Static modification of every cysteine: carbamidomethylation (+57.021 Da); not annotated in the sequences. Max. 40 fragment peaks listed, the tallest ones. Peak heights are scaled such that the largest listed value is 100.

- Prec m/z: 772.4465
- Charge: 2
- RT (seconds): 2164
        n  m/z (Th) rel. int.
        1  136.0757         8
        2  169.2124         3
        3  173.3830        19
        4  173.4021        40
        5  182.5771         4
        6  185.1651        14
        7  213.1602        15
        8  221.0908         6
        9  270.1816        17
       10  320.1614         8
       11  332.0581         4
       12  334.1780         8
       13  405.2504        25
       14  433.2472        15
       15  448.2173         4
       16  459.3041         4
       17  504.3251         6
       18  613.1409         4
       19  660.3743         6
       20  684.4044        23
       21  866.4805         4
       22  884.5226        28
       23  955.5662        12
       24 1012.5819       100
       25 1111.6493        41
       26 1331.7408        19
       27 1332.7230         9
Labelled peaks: 136.0757: immonium Y, 185.1651: a2, 213.1602: b2, 221.0908: int(GY), 270.1816: b3, 320.1614: int(GYV), 334.1780: int(LGY), 405.2504: a4, 433.2472: b4, 660.3743: b7, 684.4044: y6, 884.5226: y8, 955.5662: y9, 1012.5819: y10, 1111.6493: y11, 1331.7408: y13
Proposed peptide: VLGYVGAISPQQLAK 0.99
Modifications: none
Chemical formula: C71H118N18O20
Precursor mass error: +1.0 ppm
Share of listed intensity explained: 78%
Bond coverage: 7 of 14
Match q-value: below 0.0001
Source protein: Penicillin-binding protein PbpB (pbpB1, A0A0D8FXR8)
Protein's organism: Ferrimicrobium acidiphilum
Order not fixed by the main ion series: V1-L2, I8-S9, P10-K15

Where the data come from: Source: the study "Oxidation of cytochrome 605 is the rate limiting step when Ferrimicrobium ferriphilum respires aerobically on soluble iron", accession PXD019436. The material is from Ferrimicrobium acidiphilum DSM 19497. Sample details: run type: fraction series; strain: DSM 19497; material: cells; fraction: basic reverse phase fraction 03. The proteins had been digested by trypsin. Fragmentation: HCD; instrument: Orbitrap Fusion.